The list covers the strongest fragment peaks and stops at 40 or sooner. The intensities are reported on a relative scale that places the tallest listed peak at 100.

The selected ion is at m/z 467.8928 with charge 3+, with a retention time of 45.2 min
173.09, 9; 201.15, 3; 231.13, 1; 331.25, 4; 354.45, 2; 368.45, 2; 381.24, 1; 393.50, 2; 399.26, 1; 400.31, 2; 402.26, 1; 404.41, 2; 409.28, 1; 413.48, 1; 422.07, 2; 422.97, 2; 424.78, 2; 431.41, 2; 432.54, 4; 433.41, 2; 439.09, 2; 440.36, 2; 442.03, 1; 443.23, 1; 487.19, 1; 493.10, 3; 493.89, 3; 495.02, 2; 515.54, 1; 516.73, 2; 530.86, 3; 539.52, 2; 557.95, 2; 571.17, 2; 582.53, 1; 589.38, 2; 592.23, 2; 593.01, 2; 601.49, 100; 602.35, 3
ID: SISEYDDKAFAR
Match confidence: almost certain
Molecular formula: C61H92N16O22
Monoisotopic mass: 1400.6572 Da
Backbone bonds with an ion: 3 of 11
Observed mass: 1400.657 Da
Assigned peaks: 354.45 y6^2, 557.95 y9^2, 601.49 y10^2, 201.15 b2, 173.09 a2

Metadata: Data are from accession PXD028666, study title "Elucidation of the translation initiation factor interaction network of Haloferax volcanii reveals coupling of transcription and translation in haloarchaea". Origin (species): Haloferax volcanii. Sample details: material: cytoplasmic extract, nickel affinity eluate; extract: His6-tag co-affinity isolation, tryptic digest. Proteins were subjected to digestion with trypsin. The mass spectrometer used was LTQ Orbitrap Velos, with CID as the fragmentation method. Fragment masses are of low resolution, good to about 0.5 m/z.